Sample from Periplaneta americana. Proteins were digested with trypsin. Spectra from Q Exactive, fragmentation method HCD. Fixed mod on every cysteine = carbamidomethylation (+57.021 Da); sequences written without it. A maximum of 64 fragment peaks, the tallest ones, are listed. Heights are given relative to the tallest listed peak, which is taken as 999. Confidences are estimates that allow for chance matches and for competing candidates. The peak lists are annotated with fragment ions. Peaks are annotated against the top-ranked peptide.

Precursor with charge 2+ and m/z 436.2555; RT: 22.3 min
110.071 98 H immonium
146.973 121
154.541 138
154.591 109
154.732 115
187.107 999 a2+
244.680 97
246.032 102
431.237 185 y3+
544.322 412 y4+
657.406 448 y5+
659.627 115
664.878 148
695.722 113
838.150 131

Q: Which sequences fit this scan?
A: DVIIFHK, probability 0.90

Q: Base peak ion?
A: At m/z 187.107 the ion is a2+, which denotes the first 2 residues (DV), charge 1+, minus CO.

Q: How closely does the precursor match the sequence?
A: Theoretical m/z 436.2554; mass error +0.1 ppm.

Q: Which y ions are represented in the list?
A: y3, y4 and y5.